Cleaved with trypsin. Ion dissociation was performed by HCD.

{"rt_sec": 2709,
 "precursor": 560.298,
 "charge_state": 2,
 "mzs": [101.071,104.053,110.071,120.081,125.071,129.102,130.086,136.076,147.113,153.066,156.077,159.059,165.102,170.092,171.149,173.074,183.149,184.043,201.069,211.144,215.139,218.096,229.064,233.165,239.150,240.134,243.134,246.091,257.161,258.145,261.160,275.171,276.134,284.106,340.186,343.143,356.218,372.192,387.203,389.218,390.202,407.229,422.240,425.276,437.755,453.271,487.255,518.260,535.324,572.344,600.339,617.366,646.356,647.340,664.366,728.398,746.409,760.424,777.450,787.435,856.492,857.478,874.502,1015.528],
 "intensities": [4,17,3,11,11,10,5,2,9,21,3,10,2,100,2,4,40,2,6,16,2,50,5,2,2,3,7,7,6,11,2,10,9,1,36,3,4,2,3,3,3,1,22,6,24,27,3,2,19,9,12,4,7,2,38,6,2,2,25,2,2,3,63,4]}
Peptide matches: {"NMPIELFQK": "99%"}
Monoisotopic mass: 1118.5794 Da; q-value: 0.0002; Neutral mass: 1118.581 Da; Cleavage: one end was not made by the enzyme; Order not fixed by the main ion series: N1-M2
Peak identities:
  101.071 Q immonium
  104.053 M immonium
  120.081 F immonium
  129.102 y1-H2O+
  130.086 y1-NH3+
  147.113 y1+
  183.149 PI-CO internal
  211.144 PI internal
  215.139 IE-CO internal
  218.096 a2+
  229.064 b2-NH3+
  233.165 LF-CO internal
  243.134 IE internal
  246.091 b2+
  257.161 y2-H2O+
  258.145 y2-NH3+
  261.160 LF internal
  275.171 y2+
  276.134 FQ internal
  340.186 PIE internal
  343.143 b3+
  356.218 IEL internal
  372.192 ELF-H2O internal
  389.218 LFQ internal
  390.202 ELF internal
  422.240 y3+
  437.755 y7++
  453.271 PIEL internal
  518.260 ELFQ internal
  535.324 y4+
  600.339 PIELF internal
  646.356 y5-H2O+
  647.340 y5-NH3+
  664.366 y5+
  728.398 PIELFQ internal
  760.424 y6-NH3+
  777.450 y6+
  856.492 y7-H2O+
  857.478 y7-NH3+
  874.502 y7+